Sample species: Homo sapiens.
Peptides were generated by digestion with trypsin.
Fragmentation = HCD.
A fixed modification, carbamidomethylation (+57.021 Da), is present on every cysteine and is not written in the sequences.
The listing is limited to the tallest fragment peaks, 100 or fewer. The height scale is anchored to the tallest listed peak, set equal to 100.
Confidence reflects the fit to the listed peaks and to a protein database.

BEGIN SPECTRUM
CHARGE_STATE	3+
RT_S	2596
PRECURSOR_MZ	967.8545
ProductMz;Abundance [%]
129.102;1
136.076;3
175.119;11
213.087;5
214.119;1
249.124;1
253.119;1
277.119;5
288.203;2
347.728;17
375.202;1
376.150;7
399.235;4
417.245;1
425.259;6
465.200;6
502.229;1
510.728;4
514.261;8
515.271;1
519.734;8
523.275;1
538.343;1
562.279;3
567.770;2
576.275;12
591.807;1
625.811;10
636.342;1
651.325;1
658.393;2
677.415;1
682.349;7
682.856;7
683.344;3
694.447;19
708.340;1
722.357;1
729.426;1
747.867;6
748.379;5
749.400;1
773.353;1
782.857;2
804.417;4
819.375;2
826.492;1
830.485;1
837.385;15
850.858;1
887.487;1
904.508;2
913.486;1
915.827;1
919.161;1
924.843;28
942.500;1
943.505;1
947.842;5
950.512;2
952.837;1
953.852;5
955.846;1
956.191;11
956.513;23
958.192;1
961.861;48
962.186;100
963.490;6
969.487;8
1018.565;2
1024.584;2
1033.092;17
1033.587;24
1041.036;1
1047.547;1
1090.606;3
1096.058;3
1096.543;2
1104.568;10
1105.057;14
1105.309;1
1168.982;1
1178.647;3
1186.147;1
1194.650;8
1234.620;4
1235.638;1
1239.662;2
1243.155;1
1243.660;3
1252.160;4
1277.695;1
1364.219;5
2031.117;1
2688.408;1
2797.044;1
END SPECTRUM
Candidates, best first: {"ELRDHADSNIVIMLVGNKSDLRHLR": "99%"}
Formula: C123H209N41O38S
Precursor error: +0.5 ppm
Share of listed intensity explained: 71%
Cleavages seen: 16 of 24
Measured neutral mass: 2900.542 Da
Residues whose order the peaks leave open: L2-R3, S8-N9, V15-D20, L21-R22
Fragment matches:
962.186 p-NH3(3+)
961.861 p-H2O(3+)
924.843 y24(3+)
1033.587 y18(2+) iso1
694.447 y5
347.728 y5(2+)
1033.092 y18(2+)
837.385 b7
576.275 b10(2+)
175.119 y1
1104.568 b20(2+)
625.811 b11(2+)
1194.650 y21(2+)
514.261 b4
519.734 b9(2+)
682.856 b12(2+) iso1
682.349 b12(2+)
425.259 y3
747.867 b13(2+)
1364.219 b24(2+)
1252.160 y22(2+)
399.235 b3
510.728 b9-H2O(2+)
804.417 b14(2+)
1178.647 y10-NH3
1090.606 y19(2+)
1096.058 b20-NH3(2+)
1243.660 y22-NH3(2+)
288.203 y2
819.375 b7-H2O
567.770 b10-NH3(2+)
249.124 b4-NH3(2+)
1277.695 y11-NH3
1243.155 y22-H2O(2+)
677.415 y5-NH3
1186.147 y21-NH3(2+)
651.325 b5
722.357 b6